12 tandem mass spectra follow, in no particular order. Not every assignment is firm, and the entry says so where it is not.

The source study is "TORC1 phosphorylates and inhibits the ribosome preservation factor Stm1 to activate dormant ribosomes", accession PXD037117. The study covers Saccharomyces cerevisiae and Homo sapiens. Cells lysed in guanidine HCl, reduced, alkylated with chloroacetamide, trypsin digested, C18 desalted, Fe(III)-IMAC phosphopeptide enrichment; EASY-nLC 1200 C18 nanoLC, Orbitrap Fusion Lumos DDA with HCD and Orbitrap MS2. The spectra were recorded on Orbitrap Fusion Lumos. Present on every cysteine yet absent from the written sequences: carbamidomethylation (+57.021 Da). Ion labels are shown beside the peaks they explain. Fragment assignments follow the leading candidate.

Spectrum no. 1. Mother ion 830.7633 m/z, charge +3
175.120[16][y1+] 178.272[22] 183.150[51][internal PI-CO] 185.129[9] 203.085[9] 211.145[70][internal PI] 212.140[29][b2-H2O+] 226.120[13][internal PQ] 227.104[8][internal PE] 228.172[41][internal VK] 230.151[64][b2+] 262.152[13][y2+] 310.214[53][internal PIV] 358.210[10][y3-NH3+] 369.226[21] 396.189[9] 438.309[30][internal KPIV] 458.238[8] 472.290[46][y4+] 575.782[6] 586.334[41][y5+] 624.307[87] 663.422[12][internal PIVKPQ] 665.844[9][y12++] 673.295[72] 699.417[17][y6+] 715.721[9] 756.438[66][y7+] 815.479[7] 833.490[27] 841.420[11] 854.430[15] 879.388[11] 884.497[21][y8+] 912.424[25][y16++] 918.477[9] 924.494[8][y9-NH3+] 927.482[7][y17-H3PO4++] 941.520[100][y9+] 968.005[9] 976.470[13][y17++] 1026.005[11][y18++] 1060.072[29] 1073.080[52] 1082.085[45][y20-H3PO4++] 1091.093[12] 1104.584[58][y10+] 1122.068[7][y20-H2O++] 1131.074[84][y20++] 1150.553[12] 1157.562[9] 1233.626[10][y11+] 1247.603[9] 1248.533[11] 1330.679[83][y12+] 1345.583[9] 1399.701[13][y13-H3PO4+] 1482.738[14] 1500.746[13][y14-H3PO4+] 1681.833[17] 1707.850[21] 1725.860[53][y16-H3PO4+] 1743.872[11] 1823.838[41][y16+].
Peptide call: TKPIVKPQTS[Phospho]PEYGQGINPISR
Certainty: 95%
Modifications: phosphorylation on S10
Mass error: +0.1 ppm
Explained intensity: 68%
Neutral mass: 2489.268 Da

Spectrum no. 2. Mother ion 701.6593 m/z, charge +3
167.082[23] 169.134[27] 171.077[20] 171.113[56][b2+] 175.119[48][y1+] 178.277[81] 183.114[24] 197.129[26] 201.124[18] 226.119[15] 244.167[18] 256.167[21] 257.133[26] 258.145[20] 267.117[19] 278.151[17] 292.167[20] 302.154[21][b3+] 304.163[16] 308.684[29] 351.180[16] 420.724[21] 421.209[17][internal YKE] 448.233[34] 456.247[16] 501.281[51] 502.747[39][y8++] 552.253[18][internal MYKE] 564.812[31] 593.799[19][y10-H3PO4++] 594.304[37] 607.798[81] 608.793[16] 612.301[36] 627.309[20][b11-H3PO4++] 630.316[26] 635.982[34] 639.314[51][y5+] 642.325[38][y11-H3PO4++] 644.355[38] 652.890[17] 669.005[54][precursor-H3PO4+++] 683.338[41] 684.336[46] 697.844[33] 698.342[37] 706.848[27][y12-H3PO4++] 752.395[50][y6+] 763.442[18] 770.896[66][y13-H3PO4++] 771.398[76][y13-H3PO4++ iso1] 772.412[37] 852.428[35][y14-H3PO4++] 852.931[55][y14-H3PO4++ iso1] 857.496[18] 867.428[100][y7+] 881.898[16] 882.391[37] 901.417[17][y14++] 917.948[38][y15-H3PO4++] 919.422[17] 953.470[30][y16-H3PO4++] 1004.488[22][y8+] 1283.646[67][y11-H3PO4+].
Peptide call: VAMYKEPS[Phospho]LHDLTEFSR
Certainty: 99%
Modifications: phosphorylation on S8
Mass error: +0.8 ppm
Explained intensity: 45%
Neutral mass: 2101.956 Da

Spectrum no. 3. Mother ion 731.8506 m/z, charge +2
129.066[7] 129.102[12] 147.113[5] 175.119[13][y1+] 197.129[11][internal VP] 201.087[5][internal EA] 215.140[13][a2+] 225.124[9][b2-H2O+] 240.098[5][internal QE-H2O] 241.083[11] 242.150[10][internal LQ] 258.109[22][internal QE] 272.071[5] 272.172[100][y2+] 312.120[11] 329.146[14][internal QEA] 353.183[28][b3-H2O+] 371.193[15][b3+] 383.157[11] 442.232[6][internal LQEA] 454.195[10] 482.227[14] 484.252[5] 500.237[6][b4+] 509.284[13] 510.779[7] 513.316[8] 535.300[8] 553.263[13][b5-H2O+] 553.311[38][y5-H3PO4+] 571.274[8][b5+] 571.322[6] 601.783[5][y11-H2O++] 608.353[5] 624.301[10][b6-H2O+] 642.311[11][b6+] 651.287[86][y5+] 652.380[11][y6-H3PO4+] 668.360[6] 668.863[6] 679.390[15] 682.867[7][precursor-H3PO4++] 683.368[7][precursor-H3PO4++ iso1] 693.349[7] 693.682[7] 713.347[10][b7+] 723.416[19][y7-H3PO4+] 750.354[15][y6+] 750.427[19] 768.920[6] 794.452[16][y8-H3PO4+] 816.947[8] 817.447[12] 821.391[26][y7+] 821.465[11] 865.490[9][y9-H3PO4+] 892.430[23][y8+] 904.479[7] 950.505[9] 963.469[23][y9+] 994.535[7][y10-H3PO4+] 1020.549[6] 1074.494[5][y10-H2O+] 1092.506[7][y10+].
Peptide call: ELQEAAAVPTT[Phospho]PR
Certainty: 90%
Also possible: ELQEAAAVPT[Phospho]TPR, 10%
The doubt is over which residue is modified.
Modifications: phosphorylation on T11
Mass error: +0.1 ppm
Explained intensity: 71%
Neutral mass: 1461.687 Da

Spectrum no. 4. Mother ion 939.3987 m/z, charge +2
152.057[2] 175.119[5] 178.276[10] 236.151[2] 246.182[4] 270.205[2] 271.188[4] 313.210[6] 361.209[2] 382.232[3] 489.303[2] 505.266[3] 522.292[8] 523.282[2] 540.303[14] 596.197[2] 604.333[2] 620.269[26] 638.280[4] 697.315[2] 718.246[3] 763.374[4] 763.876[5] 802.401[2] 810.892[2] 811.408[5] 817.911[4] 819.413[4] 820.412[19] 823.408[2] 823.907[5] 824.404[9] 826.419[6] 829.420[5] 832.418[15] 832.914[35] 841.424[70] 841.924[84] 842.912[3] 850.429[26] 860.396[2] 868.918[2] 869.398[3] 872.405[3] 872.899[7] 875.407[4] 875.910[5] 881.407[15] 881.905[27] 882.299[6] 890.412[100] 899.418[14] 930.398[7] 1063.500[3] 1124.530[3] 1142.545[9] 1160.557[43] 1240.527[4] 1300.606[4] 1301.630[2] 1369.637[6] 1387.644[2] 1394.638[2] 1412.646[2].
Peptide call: not identified
Neutral mass: 1876.783 Da

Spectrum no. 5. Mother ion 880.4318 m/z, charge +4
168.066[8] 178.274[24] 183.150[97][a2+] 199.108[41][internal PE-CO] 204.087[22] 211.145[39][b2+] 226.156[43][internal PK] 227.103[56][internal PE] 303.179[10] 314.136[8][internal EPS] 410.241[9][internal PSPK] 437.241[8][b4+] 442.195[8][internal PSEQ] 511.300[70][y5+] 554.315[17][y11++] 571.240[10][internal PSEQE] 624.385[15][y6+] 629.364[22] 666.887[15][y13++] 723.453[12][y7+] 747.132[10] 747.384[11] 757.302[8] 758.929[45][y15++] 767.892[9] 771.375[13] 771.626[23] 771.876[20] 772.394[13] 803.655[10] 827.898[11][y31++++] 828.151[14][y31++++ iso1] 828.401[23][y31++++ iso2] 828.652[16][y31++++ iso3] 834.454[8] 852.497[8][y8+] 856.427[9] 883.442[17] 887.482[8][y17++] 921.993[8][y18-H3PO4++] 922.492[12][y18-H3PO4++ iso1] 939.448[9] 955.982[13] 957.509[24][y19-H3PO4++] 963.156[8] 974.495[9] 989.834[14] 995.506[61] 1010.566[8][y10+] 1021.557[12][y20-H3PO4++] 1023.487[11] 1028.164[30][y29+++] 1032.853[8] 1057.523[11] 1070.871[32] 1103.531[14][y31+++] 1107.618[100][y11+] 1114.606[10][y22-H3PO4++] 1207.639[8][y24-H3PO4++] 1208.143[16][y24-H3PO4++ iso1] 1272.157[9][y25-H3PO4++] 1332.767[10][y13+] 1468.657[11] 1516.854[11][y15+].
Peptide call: PLPEPSEQEGESVKAS[Phospho]QEPSPKPGTEVIPAAPR
Certainty: 95%
Modifications: phosphorylation on S16
Mass error: +0.1 ppm
Explained intensity: 67%
Neutral mass: 3517.698 Da

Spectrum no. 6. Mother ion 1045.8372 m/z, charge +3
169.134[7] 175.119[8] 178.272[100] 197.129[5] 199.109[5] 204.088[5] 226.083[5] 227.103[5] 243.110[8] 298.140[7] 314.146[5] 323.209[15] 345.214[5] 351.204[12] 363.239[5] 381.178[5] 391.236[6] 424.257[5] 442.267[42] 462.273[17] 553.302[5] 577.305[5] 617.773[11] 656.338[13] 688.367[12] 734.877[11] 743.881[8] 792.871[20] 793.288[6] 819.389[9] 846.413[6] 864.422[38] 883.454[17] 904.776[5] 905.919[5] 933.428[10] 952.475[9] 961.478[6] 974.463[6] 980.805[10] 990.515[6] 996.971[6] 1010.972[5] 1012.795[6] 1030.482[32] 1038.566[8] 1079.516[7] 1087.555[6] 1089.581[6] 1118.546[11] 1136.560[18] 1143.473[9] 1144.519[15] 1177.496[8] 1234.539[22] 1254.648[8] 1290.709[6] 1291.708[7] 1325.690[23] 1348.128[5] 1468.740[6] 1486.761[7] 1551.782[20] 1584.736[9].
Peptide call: no peptide assigned
Neutral mass: 3134.490 Da

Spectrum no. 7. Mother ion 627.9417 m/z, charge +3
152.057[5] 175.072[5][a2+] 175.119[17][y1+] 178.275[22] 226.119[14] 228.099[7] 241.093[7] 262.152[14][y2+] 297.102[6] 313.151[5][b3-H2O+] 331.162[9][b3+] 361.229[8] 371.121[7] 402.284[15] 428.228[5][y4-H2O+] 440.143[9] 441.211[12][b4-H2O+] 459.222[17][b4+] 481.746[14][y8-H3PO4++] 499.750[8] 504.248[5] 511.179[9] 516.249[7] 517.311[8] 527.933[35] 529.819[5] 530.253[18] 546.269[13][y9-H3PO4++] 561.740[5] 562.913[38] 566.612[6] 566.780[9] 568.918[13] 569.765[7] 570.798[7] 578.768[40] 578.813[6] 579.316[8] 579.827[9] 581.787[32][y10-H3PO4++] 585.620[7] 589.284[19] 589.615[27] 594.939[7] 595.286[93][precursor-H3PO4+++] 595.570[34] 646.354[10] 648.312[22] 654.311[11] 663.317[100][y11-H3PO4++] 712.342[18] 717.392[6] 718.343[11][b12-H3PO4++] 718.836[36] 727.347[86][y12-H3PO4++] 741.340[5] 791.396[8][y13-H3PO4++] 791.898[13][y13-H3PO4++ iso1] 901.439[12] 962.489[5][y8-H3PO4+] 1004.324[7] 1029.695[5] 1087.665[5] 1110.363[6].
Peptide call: SDKQYAENYT[Phospho]RPSSR
Certainty: 65%
Also possible: SDKQYAENYTRPS[Phospho]SR, 30%
The doubt is over which residue is modified.
Neutral mass: 1880.803 Da

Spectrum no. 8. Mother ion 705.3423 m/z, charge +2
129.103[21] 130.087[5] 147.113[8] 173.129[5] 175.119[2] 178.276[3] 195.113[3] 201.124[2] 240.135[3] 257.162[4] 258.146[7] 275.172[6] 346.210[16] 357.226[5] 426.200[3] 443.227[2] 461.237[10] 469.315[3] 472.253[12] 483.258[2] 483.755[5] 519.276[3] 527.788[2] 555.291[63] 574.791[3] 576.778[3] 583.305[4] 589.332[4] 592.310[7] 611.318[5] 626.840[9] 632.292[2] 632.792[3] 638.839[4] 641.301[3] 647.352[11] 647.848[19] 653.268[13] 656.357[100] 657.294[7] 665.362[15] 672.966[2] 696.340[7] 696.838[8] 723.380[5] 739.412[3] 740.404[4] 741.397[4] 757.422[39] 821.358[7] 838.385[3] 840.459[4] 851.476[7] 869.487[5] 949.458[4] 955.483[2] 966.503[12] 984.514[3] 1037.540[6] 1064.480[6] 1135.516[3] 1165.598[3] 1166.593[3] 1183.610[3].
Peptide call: none found
Neutral mass: 1408.670 Da

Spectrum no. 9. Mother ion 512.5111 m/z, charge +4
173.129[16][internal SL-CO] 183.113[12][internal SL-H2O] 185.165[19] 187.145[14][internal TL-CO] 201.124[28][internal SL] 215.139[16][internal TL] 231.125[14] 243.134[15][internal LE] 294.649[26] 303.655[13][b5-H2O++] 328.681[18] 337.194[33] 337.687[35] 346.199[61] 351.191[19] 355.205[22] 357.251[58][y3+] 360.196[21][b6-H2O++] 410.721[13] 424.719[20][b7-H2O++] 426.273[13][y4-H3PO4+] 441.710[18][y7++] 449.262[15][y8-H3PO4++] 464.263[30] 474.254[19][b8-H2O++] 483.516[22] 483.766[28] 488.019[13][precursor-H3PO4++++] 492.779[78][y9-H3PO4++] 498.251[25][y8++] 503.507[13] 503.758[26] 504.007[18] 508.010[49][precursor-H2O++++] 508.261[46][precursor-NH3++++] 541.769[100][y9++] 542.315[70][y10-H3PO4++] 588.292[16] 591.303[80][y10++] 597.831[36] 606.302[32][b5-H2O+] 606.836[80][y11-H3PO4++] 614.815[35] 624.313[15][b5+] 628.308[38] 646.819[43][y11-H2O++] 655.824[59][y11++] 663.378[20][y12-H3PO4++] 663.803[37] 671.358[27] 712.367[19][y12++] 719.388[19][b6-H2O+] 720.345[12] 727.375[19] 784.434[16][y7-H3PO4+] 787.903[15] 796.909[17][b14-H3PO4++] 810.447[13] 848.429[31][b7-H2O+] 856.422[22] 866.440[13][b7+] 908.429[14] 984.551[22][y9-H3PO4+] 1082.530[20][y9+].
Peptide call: EKHQTLEVSLSRDS[Phospho]PLK
Certainty: 85%
Also possible: EKHQTLEVSLS[Phospho]RDSPLK, 10%
The doubt is over which residue is modified.
Modifications: phosphorylation on S14
Mass error: +0.3 ppm
Explained intensity: 63%
Neutral mass: 2046.015 Da

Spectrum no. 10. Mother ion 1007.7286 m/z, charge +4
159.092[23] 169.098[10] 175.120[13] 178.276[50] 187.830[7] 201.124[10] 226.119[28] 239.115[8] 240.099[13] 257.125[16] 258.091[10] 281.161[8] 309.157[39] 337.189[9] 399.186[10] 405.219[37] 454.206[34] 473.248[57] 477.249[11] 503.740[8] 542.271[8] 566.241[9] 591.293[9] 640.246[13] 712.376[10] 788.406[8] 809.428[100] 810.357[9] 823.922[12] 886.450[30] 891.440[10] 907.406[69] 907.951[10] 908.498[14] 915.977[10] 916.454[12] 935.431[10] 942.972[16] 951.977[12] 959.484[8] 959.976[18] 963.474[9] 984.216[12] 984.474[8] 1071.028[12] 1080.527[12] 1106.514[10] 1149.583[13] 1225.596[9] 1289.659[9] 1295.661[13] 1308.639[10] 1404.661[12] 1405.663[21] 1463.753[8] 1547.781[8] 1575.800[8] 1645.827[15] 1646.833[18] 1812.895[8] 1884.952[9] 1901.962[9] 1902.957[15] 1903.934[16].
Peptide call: unknown
Neutral mass: 4026.885 Da

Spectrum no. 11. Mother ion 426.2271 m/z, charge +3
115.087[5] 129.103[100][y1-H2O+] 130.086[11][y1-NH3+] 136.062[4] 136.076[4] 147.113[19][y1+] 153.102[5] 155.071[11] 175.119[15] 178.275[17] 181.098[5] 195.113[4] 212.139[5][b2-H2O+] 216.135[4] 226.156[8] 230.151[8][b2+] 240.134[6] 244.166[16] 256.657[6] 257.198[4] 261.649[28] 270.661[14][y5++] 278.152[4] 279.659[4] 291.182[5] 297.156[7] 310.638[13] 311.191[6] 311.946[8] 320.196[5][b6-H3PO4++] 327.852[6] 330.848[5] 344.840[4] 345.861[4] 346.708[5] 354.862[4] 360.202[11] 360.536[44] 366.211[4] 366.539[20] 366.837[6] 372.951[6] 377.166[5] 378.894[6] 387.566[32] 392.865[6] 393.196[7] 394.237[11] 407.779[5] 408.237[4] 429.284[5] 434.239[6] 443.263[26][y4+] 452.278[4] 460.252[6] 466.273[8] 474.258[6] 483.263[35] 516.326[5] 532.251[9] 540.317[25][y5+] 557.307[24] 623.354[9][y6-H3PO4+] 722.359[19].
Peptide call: TKKPTT[Phospho]PPAQK
Certainty: 70%
Also possible: TKKPT[Phospho]TPPAQK, 15%; T[Phospho]KKPTTPPAQK, 10%
The doubt is over which residue is modified.
Neutral mass: 1275.659 Da

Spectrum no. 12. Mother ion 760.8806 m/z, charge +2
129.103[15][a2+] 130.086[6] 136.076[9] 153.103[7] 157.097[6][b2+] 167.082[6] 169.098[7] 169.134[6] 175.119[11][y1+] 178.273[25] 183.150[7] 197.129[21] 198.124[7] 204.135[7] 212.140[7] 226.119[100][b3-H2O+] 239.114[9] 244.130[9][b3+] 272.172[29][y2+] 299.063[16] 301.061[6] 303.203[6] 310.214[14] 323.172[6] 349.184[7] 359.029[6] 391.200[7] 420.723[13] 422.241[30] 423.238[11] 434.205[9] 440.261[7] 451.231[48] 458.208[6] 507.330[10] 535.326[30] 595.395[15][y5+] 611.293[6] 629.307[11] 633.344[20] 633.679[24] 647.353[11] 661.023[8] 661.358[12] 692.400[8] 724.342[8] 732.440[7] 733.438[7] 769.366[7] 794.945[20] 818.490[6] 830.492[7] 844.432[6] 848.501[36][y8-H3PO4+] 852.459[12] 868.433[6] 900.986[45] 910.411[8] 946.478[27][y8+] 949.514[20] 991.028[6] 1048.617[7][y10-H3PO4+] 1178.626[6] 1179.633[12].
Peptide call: GVSMSLPSS[Phospho]PLLPR
Certainty: 80%
Also possible: GVSMSLPS[Phospho]SPLLPR, 15%
The doubt is over which residue is modified.
Neutral mass: 1519.747 Da